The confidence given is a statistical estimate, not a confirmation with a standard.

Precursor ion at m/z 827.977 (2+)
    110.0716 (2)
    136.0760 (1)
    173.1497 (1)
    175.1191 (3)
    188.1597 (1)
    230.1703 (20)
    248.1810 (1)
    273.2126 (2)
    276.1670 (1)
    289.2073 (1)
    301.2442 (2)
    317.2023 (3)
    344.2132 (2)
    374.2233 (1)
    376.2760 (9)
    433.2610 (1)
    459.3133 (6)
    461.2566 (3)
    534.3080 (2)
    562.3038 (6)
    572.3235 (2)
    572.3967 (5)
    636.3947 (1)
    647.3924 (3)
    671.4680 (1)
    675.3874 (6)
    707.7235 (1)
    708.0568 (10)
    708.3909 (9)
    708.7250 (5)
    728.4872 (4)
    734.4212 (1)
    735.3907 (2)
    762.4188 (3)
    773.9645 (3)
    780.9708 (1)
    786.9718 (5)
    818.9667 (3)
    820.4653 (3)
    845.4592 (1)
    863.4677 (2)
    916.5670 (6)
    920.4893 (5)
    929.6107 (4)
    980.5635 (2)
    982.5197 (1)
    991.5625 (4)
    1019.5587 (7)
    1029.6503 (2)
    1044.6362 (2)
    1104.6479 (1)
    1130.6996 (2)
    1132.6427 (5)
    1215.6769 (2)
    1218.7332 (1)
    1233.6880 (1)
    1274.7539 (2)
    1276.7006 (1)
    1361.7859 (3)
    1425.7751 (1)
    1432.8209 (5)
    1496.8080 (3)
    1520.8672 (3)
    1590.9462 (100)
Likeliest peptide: (+229.16)-SGSTISTGVLM(+15.99)K(+229.16)
Estimated confidence: 99%
Formula: C65[13C]8H129N15[15N]2O23S; Intensity explained: 40%; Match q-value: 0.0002; Order taken from the database: none
Annotation:
    110.0716 (2) = unknown
    136.0760 (1) = unknown
    173.1497 (1) = unknown
    175.1191 (3) = unknown
    188.1597 (1) = unknown
    230.1703 (20) = cleaved tag
    248.1810 (1) = unknown
    273.2126 (2) = unknown
    276.1670 (1) = unknown
    289.2073 (1) = a1
    301.2442 (2) = unknown
    317.2023 (3) = b1
    344.2132 (2) = unknown
    374.2233 (1) = b2
    376.2760 (9) = y1
    433.2610 (1) = a3
    459.3133 (6) = y2-CH4SO
    461.2566 (3) = b3
    534.3080 (2) = a4
    562.3038 (6) = b4
    572.3235 (2) = unknown
    572.3967 (5) = y3-CH4SO
    636.3947 (1) = y3
    647.3924 (3) = a5
    671.4680 (1) = y4-CH4SO
    675.3874 (6) = b5
    707.7235 (1) = unknown
    708.0568 (10) = unknown
    708.3909 (9) = unknown
    708.7250 (5) = unknown
    728.4872 (4) = y5-CH4SO
    734.4212 (1) = a6
    735.3907 (2) = unknown
    762.4188 (3) = b6
    773.9645 (3) = unknown
    780.9708 (1) = unknown
    786.9718 (5) = unknown
    818.9667 (3) = precursor-H2O^2
    820.4653 (3) = unknown
    845.4592 (1) = b7-H2O
    863.4677 (2) = b7
    916.5670 (6) = y7-CH4SO
    920.4893 (5) = b8
    929.6107 (4) = unknown
    980.5635 (2) = y7
    982.5197 (1) = unknown
    991.5625 (4) = a9
    1019.5587 (7) = b9
    1029.6503 (2) = y8-CH4SO
    1044.6362 (2) = unknown
    1104.6479 (1) = a10
    1130.6996 (2) = y9-CH4SO
    1132.6427 (5) = b10
    1215.6769 (2) = b11-CH4SO
    1218.7332 (1) = unknown
    1233.6880 (1) = unknown
    1274.7539 (2) = y11-CH4SO
    1276.7006 (1) = unknown
    1361.7859 (3) = unknown
    1425.7751 (1) = unknown
    1432.8209 (5) = unknown
    1496.8080 (3) = unknown
    1520.8672 (3) = unknown
    1590.9462 (100) = unknown

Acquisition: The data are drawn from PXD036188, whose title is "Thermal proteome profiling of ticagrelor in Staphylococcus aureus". The sample analysed here came from Staphylococcus aureus. The sample: tmt mix: ticagrelor doses and temperatures (2D thermal proteome profiling). Proteins were cut into peptides with trypsin. Note that the instrument was Q Exactive.